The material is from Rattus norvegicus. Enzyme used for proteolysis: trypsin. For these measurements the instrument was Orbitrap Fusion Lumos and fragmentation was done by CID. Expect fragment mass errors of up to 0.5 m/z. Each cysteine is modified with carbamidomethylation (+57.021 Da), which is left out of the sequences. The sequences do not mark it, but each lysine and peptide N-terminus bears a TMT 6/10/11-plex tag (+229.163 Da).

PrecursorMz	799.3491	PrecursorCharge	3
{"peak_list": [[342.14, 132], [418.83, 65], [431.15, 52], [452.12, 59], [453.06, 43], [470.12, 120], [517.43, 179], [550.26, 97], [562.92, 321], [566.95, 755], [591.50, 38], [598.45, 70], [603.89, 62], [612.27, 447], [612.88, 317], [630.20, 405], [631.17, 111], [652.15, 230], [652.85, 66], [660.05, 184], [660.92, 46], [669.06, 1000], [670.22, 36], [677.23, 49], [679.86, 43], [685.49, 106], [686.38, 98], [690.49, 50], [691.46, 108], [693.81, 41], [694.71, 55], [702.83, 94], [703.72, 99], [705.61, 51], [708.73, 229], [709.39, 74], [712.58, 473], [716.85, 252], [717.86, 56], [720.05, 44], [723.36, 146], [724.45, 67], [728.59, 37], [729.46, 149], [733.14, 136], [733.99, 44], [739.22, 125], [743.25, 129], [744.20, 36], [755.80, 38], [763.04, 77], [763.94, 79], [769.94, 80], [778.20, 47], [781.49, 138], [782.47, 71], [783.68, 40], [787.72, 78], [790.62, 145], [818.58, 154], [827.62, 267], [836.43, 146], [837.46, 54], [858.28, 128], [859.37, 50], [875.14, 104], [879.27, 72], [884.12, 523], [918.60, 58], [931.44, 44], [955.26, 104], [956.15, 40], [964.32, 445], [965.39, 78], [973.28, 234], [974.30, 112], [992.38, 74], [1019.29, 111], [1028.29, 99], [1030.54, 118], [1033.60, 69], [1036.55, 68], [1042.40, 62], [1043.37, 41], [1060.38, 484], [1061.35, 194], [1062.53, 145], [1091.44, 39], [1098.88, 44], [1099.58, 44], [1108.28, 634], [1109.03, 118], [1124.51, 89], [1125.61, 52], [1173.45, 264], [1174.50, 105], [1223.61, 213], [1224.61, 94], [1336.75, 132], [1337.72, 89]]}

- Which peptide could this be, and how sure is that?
  DGTGYLQCVLSDDLCQCY
Reliability: near certain
Competing matches: none

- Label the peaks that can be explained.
  y2 342.14, y3-H2O 452.12, y3 470.12, b8^2 562.92, b9^2 612.27, y4 630.20, y4+i 631.17, b10-H2O^2 660.05, b10^2 669.06, b11^2 712.58, b5 723.36, b5+i 724.45, y5 743.25, y5+i 744.20, b12^2 769.94, b13^2 827.62, b6 836.43, b6+i 837.46, y6 858.28, y6+i 859.37, b14-H2O^2 875.14, b14^2 884.12, b15^2 964.32, y7 973.28, y7+i 974.30, b16^2 1028.29, y8-H2O 1042.40, y8 1060.38, y8+i 1061.35, b17^2 1108.28, b8 1124.51, b8+i 1125.61, y9 1173.45, y9+i 1174.50, b9 1223.61, b9+i 1224.61, b10 1336.75, b10+i 1337.72

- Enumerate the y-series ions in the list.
  y2, y3, y4, y5, y6, y7, y8 and y9.

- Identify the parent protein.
  Asparagine--tRNA ligase, cytoplasmic (Nars1, F1LPV0), residues 162 to 179; it is shared, with other genes numbering 1.